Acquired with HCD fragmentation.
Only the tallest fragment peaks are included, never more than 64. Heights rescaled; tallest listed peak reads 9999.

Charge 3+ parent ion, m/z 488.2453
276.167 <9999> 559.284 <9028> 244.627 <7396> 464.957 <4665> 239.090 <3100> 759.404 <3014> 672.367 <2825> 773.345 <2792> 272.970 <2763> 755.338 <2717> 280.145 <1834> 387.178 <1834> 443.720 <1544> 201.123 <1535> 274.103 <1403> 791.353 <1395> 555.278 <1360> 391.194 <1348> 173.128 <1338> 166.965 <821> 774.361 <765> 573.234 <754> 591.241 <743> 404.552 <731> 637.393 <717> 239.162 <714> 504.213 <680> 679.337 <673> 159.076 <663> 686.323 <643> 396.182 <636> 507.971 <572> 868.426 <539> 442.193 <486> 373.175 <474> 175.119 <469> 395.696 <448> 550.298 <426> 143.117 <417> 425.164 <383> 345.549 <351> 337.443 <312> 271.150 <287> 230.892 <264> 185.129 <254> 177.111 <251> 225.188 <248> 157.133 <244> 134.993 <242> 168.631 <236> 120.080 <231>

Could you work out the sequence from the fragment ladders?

The precursor at m/z 488.2453 with charge 3+ has a neutral mass of 1461.714 Da.

y series, read from the C-terminus, beginning at water plus a proton (19.018):
y1 175.119: +156.101 = R
y2 276.167: +101.048 = T
y3 391.194: +115.027 = D
y5 559.284: +168.090 = possibly A + P (order not shown)
y6 672.367: +113.083 = L/I
y7 759.404: +87.037 = S
From the last y ion up to MH+: 703.32 = an unread stretch

b ladder, starting at 1.007 for a proton, read from the N-terminus:
b2 159.076: +158.069 = possibly A + S, or G + T (order not shown)
b3 274.103: +115.027 = D
b4 373.175: +99.072 = V
b5 504.213: +131.038 = M
b6 591.241: +87.028 = S

Across the two ladders, b 591.241 to the complement of y 759.404: 113.08 = L/I

From these steps alone: <gap 158.069>DVMSLSL<gap 168.090>DTR. I and L are not distinguished.

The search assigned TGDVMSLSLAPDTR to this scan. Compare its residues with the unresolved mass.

158.069 Da is TG, whose residues add up to 158.069.
168.090 Da is AP, whose residues add up to 168.090.
Total: 1461.713 Da calculated, 1461.714 Da from the precursor.

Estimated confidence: 0.99
Assigned peaks:
157.133,int(LA-CO)
159.076,b2
173.128,int(SL-CO)
175.119,y1
185.129,int(LA)
201.123,int(SL)
244.627,y4++
274.103,b3
276.167,y2
280.145,y5++
373.175,b4
391.194,y3
504.213,b5
559.284,y5
573.234,b6-H2O
591.241,b6
672.367,y6
686.323,b7-H2O
759.404,y7
773.345,b8-H2O